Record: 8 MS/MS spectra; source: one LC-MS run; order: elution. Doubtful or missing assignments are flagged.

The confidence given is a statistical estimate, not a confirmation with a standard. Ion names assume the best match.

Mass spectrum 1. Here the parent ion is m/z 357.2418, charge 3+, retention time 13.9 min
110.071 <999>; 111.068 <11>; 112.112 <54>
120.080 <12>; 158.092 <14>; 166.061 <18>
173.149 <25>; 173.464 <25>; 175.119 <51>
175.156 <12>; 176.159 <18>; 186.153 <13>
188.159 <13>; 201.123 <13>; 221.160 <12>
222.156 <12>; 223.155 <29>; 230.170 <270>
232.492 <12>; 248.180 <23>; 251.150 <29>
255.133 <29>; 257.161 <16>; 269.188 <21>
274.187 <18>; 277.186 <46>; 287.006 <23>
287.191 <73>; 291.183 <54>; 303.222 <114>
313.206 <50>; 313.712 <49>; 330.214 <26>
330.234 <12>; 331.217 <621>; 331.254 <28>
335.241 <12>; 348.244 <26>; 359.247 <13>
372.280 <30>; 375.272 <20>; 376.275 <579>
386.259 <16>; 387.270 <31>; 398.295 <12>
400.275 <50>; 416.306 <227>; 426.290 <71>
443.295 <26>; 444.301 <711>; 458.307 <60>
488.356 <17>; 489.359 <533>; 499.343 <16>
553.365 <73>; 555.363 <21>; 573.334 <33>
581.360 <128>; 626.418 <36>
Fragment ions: none
Leading candidate: unknown

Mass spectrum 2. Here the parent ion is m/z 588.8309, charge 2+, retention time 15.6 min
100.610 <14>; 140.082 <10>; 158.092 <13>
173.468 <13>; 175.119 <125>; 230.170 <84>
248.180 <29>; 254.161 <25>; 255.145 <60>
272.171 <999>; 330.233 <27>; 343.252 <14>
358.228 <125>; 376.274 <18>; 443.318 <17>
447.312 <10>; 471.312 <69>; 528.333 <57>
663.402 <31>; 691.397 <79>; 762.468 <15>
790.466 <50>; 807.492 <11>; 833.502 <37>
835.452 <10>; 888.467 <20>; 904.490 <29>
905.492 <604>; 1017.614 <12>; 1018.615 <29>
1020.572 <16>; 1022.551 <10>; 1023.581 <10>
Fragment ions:
* 175.119 = y1
* 272.171 = y2
* 358.228 = b1
* 471.312 = b2
* 528.333 = b3
* 691.397 = b4
* 790.466 = b5
* 905.492 = b6
* 158.092 = y1-NH3
* 254.161 = y2-H2O
* 255.145 = y2-NH3
* 888.467 = b6-NH3
* 330.233 = a1
* 443.318 = a2
* 663.402 = a4
* 762.468 = a5
* 230.170 = intact tag
Leading candidate: (+229.16)-QLGYVDPR - 0.98
Theoretical neutral mass: 1175.6502 Da
Mass error: -2.5 ppm
Bond coverage: 7 of 7
Protein match: Uncharacterized protein (CTHT_0062300, G0SE38)
Position in protein: 144-151

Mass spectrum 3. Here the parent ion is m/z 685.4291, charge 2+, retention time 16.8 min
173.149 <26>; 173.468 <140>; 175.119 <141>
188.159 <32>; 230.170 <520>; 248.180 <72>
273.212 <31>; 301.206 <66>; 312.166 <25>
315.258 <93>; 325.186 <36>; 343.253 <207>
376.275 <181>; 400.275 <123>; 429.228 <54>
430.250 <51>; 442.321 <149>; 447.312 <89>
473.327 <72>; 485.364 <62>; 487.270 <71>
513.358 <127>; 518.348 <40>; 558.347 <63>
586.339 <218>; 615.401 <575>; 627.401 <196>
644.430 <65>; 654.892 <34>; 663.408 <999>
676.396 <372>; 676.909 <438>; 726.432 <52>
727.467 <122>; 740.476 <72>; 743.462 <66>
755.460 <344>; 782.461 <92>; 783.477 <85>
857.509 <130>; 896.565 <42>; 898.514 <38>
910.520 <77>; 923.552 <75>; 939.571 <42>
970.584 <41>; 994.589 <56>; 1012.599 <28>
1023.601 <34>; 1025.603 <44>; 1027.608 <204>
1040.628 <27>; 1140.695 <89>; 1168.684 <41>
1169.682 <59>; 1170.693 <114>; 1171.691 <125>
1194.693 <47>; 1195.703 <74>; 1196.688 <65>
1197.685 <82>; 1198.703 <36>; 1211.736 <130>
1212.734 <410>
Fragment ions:
* 376.275 = y1
* 447.312 = y2
* 518.348 = y3
* 1027.608 = y8
* 343.253 = b1
* 923.552 = b7
* 994.589 = b8
* 315.258 = a1
* 230.170 = intact tag
Leading candidate: (+229.16)-IAPQNVAAK(+229.16) - 0.35

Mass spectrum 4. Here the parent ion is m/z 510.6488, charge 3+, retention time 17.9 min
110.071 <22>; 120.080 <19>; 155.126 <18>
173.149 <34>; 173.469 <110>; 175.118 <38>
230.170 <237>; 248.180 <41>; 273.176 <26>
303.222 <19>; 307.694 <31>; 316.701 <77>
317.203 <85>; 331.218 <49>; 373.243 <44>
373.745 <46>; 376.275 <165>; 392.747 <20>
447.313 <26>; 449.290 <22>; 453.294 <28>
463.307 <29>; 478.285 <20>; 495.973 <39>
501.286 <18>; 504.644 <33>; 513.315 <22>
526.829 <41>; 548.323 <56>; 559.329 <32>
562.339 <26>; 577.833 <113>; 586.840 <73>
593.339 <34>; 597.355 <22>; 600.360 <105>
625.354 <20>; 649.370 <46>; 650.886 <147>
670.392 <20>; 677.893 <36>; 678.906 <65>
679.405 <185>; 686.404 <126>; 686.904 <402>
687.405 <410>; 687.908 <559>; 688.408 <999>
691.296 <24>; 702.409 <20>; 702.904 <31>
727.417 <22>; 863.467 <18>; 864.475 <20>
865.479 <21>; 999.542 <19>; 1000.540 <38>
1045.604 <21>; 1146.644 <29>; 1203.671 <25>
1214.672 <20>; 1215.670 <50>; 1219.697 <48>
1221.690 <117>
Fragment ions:
* 376.275 = y1
* 548.323 = y3
* 453.294 = y4^2
* 526.829 = y5^2
* 600.360 = y6^2
* 331.218 = b1
* 478.285 = b2
* 625.354 = b3
* 577.833 = b6^2
* 303.222 = a1
* 597.355 = a3
* 504.644 = p-H2O^3
* 120.080 = immonium F
* 230.170 = intact tag
Leading candidate: (+229.16)-TFFK(+229.16)GDK(+229.16) - 0.75

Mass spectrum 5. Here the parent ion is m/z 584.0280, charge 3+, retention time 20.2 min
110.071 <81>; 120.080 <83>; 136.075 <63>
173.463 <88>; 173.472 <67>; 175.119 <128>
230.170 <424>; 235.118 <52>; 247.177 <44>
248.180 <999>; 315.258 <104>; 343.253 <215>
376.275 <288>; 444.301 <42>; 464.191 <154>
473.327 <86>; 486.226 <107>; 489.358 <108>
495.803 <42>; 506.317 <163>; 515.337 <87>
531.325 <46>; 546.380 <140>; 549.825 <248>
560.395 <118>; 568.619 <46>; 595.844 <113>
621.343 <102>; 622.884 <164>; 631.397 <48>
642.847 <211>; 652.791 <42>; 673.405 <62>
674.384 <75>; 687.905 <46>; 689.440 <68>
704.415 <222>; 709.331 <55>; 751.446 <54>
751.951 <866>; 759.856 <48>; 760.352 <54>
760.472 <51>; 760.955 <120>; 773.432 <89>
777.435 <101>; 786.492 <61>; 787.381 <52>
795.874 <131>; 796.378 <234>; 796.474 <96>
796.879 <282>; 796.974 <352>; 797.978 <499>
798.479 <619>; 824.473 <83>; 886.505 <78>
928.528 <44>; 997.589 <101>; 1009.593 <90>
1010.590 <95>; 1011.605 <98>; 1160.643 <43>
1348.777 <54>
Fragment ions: none
Leading candidate: no peptide assigned

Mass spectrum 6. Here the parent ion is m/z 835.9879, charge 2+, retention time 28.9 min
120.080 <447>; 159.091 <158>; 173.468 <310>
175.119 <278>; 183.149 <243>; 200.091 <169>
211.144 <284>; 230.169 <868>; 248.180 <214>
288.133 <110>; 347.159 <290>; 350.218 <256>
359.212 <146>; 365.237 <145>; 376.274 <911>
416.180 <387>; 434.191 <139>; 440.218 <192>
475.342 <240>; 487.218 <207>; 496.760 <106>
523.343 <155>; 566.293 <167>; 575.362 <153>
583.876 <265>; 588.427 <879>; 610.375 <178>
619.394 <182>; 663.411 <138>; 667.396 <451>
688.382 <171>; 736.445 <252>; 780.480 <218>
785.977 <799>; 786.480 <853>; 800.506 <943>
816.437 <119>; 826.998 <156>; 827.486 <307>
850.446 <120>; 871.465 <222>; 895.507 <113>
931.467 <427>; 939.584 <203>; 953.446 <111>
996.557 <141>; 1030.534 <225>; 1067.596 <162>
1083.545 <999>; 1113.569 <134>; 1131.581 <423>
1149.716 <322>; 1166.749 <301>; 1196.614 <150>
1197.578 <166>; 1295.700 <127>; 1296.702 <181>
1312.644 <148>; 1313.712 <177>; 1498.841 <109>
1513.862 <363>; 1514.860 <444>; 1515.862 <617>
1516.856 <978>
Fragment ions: none
Leading candidate: unassigned

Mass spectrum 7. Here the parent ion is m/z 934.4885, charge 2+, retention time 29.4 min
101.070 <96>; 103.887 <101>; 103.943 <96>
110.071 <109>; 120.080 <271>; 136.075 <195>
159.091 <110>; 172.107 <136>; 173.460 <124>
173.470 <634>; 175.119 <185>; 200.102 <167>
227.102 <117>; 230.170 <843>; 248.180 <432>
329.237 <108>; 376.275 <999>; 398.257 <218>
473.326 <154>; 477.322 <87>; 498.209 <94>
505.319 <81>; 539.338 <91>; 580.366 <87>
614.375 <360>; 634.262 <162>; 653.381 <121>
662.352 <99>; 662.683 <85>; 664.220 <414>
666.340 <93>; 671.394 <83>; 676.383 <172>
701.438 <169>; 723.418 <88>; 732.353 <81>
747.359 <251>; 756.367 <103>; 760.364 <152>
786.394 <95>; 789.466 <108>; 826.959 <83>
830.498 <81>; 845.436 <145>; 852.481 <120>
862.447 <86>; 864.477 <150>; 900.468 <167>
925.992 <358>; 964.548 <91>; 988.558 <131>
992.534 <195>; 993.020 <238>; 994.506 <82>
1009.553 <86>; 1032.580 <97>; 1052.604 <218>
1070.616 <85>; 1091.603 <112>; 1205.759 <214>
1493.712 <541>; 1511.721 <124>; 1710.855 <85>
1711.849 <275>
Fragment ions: none
Leading candidate: none found

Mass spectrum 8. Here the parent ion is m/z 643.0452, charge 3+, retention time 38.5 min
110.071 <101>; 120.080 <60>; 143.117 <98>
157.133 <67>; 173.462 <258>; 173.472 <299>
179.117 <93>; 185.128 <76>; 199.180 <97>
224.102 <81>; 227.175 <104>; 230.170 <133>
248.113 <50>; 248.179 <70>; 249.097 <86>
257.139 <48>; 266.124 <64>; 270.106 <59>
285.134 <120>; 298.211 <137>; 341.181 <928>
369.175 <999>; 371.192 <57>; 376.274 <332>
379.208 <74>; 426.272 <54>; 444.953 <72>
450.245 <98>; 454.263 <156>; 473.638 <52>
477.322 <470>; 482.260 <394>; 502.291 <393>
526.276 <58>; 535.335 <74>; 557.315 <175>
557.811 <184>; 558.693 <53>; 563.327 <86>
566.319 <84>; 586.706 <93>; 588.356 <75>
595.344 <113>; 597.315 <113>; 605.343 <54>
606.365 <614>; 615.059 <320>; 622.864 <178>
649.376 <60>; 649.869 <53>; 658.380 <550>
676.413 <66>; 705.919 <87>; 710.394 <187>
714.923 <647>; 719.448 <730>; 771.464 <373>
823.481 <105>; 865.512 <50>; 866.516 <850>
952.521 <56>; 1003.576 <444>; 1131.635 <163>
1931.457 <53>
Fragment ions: none
Leading candidate: unidentified

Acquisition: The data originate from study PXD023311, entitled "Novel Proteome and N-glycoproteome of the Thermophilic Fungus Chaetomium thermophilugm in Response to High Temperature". Sample origin: Thermochaetoides thermophila. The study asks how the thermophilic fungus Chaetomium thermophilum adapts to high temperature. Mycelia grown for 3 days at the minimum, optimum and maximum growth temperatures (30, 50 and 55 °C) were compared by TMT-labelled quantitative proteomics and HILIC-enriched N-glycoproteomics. Conditions of this sample: strain: CGMCC 3.17990; material: mycelium; medium: CCM medium; time: 3 days growth; temperature: 30, 50 and 55 °C mixed in one TMT set; fraction: 4. Proteins were digested with trypsin. Fragmentation: HCD; instrument: Q Exactive Plus.